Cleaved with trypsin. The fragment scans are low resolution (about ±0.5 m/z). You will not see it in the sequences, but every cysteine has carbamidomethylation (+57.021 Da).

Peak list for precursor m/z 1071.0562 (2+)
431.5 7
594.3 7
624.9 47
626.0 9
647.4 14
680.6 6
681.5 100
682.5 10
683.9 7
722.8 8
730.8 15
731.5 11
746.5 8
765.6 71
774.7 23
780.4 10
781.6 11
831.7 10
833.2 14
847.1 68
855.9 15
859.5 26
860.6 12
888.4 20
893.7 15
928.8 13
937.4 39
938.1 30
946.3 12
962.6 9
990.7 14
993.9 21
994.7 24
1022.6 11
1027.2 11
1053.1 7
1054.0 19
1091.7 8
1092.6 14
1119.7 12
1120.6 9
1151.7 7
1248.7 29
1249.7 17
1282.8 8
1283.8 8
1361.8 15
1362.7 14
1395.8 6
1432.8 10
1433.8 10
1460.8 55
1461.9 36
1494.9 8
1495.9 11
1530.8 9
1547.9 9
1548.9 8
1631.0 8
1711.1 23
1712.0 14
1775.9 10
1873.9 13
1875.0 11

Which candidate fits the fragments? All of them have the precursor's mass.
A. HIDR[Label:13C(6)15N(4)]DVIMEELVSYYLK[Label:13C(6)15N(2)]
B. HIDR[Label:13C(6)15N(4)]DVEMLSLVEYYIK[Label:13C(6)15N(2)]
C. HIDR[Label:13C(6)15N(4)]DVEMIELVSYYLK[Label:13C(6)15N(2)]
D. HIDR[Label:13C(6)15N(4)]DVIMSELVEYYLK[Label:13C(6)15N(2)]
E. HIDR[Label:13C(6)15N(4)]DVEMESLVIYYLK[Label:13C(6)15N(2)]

Final answer: A, HIDR[Label:13C(6)15N(4)]DVIMEELVSYYLK[Label:13C(6)15N(2)].

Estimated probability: 99%
Peak labels:
431.5 y3
594.3 y4
624.9 b10++
647.4 b5
681.5 y5
682.5 y5 M+1
746.5 b6
765.6 b13-H2O++
774.7 b13++
780.4 y6
831.7 a7
847.1 b14-H2O++
859.5 b7
860.6 b7 M+1
893.7 y7
937.4 y15-H2O++ or b15++
946.3 y15++
962.6 a8
990.7 b8
1022.6 y8
1091.7 a9
1119.7 b9
1120.6 b9 M+1
1151.7 y9
1248.7 b10
1249.7 b10 M+1
1282.8 y10
1283.8 y10 M+1
1361.8 b11
1362.7 b11 M+1
1395.8 y11
1460.8 b12
1461.9 b12 M+1
1494.9 y12
1530.8 b13-NH3
1547.9 b13
1548.9 b13 M+1
1711.1 b14
1712.0 b14 M+1
1775.9 y14
1873.9 b15
1875.0 b15 M+1